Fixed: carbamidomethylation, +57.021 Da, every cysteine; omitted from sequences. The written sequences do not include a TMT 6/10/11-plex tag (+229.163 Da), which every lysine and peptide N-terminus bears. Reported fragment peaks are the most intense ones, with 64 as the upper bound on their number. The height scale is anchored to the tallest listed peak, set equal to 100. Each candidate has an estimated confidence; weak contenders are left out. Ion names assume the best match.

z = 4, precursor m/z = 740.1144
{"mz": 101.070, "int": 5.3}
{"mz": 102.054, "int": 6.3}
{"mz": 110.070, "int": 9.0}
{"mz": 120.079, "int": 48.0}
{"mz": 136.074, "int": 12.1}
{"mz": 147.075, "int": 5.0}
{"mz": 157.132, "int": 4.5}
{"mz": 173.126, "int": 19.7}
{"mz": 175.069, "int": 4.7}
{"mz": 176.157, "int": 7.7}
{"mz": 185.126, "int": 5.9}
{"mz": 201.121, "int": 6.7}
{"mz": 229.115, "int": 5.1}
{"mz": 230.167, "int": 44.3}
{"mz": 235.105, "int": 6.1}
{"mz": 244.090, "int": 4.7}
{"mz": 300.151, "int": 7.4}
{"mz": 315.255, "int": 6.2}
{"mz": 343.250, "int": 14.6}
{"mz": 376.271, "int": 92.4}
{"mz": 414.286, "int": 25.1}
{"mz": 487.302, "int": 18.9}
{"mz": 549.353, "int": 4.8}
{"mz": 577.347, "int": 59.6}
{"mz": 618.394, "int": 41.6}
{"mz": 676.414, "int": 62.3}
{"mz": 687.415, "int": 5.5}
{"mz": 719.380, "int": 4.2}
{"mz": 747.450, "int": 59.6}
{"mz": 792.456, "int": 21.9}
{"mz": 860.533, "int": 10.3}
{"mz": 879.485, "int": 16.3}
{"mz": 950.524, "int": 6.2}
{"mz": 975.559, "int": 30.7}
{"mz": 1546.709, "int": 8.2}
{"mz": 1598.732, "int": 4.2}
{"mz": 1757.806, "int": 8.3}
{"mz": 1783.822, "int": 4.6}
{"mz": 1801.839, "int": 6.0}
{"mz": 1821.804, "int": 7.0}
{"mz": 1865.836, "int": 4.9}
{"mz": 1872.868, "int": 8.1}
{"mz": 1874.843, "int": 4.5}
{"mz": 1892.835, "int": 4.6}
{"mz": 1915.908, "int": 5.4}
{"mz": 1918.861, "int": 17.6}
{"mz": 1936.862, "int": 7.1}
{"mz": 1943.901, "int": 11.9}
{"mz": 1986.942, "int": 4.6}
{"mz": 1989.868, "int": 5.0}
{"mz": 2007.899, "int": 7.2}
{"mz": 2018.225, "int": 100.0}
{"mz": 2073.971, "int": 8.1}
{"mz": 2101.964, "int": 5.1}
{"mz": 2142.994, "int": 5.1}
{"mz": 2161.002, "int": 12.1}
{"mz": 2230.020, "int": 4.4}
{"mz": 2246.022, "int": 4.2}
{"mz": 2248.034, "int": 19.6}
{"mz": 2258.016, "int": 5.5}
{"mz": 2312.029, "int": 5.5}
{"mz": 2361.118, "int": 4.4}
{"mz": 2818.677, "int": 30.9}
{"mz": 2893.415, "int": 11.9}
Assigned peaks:
376.271: y1 +K
618.394: y3 +LE
792.456: y5 +SS
879.485: y6 +S
950.524: y7 +A
343.250: b1 +L
414.286: b2 +A
577.347: b3 +Y
676.414: b4 +V
747.450: b5 +A
860.533: b6 +L
975.559: b7 +D
1546.709: b11
1865.836: b14 +M(ox)AT
1936.862: b15 +A
2007.899: b16 +A
487.302: y2-H2O
687.415: y4-H2O
1801.839: b14-CH4SO
1872.868: b15-CH4SO
1918.861: b15-H2O
1943.901: b16-CH4SO
2101.964: b18-CH4SO
315.255: a1
549.353: a3
147.075: int(SS-CO)
157.132: int(AL-CO)
173.126: int(SL-CO)
175.069: int(SS)
185.126: int(AL)
201.121: int(SL)
229.115: int(LD)
235.105: int(AY)
300.151: int(ALD)
101.070: Imm-Q
102.054: Imm-E
120.079: Imm-F
136.074: Imm-Y
230.167: whole tag
Match: LAYVALDFEQEM(ox)ATAAASSSLEK with a calcium ion in place of two protons (+37.947 Da) (unlocalised) - highly likely
Source protein: Actin (NEMVEDRAFT_v1g169611, A7SEB1)
Location: 216-238
Precursor neutral mass: 2956.428 Da

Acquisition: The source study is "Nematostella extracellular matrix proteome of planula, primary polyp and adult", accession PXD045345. Sampled organism(s): Nematostella vectensis. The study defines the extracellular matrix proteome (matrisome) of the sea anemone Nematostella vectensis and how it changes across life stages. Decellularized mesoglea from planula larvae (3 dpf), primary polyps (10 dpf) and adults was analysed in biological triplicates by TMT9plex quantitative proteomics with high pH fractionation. Conditions of this sample: material: decellularized mesoglea (extracellular matrix). Enzymatic digestion was performed using trypsin. Run on Q Exactive.